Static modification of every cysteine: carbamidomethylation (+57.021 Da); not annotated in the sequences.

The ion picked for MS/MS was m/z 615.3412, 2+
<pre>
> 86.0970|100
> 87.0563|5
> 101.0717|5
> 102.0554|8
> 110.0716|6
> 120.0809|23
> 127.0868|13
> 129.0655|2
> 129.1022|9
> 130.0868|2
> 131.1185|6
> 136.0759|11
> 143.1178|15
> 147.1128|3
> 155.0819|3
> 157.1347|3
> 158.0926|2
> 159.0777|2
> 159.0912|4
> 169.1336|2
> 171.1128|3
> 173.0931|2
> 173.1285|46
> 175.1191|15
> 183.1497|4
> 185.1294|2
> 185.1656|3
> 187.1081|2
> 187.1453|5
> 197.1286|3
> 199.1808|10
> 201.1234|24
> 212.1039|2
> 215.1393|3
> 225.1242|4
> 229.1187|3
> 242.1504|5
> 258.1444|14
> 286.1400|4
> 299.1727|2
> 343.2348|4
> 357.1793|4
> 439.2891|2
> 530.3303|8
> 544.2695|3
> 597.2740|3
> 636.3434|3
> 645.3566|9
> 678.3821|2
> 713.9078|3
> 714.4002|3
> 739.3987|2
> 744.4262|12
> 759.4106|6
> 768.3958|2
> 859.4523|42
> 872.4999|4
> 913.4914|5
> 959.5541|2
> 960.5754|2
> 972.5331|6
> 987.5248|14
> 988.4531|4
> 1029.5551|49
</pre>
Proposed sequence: SLGIDVDLIER (0.99)
Molecular formula: C53H92N14O19
Mass error: +1.2 ppm
Precursor neutral mass: 1228.668 Da
Fragment assignments: imm. L/I 86.0970 | imm. E 102.0554 | int(LG-CO) 143.1178 | y1-NH3 158.0926 | int(LG) 171.1128 | a2 173.1285 | y1 175.1191 | b2 201.1234 | int(ID) 229.1187 | b3 258.1444 | int(GID) 286.1400 | y4 530.3303 | y5 645.3566 | y6 744.4262 | y7 859.4523 | y8 972.5331 | y9 1029.5551

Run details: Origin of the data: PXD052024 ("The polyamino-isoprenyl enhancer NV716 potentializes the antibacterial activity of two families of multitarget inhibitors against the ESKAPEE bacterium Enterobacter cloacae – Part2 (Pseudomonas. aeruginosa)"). The sample originates from Pseudomonas aeruginosa BWHPSA046. Conditions of this sample: strain: PAO1; material: total cell lysate; extract: streptavidin enrichment of desthiobiotin-clicked proteins. Digestion enzyme: trypsin. What were the spectra measured on? Q Exactive Plus. Note that fragments of known charge are reported as if singly charged.